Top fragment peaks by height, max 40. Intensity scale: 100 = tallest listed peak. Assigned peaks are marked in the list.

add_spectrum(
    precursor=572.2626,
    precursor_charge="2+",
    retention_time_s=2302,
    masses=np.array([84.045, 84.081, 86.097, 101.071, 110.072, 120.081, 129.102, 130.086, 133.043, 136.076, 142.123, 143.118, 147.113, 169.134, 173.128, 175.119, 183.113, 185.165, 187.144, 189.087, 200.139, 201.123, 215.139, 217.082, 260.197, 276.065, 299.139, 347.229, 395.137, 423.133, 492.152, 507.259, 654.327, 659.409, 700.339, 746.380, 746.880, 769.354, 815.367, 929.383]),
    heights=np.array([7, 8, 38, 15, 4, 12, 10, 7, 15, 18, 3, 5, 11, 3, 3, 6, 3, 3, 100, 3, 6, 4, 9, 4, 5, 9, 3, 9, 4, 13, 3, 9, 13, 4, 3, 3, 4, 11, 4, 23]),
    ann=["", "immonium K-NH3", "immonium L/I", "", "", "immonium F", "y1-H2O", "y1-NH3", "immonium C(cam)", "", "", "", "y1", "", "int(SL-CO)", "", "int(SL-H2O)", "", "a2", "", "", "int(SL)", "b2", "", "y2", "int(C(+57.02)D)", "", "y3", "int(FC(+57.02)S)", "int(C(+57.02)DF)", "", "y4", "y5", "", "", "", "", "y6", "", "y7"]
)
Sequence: TLC(+57.02)DFC(+57.02)SLK, firm
Calculated monoisotopic mass: 1142.5100 Da; Error: +0.6 ppm; Intensity explained: 76%; Backbone bonds with an ion: 7 of 8; Precursor neutral mass: 1142.511 Da; Residues the ladder does not order: T1-L2

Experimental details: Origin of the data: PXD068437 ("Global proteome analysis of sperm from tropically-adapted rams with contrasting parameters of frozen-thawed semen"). Species sampled: Ovis aries. The sample: strain: hair sheep. Proteins were digested with trypsin. Note that the instrument was Q Exactive Plus.